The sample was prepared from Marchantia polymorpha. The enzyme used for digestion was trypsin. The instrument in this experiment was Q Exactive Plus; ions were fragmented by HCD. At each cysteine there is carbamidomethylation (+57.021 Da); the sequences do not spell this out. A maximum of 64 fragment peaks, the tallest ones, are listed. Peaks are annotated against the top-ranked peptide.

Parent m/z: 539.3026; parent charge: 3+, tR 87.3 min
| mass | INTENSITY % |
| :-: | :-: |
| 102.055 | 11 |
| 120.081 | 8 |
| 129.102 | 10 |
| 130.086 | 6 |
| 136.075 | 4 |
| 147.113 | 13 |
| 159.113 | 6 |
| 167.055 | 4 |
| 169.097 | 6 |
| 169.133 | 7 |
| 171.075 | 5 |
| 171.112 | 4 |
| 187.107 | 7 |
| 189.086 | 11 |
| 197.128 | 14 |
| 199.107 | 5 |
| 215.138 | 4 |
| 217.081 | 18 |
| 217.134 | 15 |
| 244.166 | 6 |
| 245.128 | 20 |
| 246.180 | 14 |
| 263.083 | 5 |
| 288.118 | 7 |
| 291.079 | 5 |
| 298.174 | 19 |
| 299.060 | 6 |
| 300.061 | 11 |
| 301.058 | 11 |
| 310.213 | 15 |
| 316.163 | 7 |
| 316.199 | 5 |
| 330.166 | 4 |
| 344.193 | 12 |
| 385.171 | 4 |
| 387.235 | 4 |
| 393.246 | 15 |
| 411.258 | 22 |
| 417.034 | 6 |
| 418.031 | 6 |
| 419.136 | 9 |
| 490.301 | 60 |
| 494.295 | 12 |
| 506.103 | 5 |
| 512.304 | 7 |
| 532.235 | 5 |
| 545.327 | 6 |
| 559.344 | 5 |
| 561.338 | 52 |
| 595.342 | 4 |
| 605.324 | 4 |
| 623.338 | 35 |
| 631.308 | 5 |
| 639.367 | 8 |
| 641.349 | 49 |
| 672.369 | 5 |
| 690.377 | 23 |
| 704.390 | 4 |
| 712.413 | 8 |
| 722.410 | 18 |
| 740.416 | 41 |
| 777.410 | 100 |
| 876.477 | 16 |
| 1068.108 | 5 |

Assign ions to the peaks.
y7 at 777.410; y4 at 490.301; y5 at 561.338; b6 at 641.349; b7 at 740.416; b6-H2O at 623.338; y6 at 690.377; b4 at 411.258; internal-PF at 245.128; b3 at 298.174; b7-H2O at 722.410; internal-SE at 217.081; y8 at 876.477; internal-PVL at 310.213; internal-PF-CO at 217.134; y3 at 393.246; y2 at 246.180; y3^2 at 197.128; y1 at 147.113; b5-H2O at 494.295; internal-PFV at 344.193; immonium E at 102.055; internal-SE-CO at 189.086; y1-H2O at 129.102; internal-PVLTEV at 639.367; immonium F at 120.081; internal-VS at 187.107; internal-APF at 316.163; b5 at 512.304; internal-SEA at 288.118; internal-AP at 169.097; y1-NH3 at 130.086; internal-VS-CO at 159.113; y6-H2O at 672.369; b2 at 199.107; internal-LT at 215.138; internal-TEV at 330.166; a2 at 171.112; internal-SEAP at 385.171

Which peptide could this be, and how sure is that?
TPVLTEVVSEAPFVK
How sure: almost certain

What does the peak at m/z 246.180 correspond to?
m/z 246.180 is due to y2, that is, the last 2 residues (VK), charge 1+.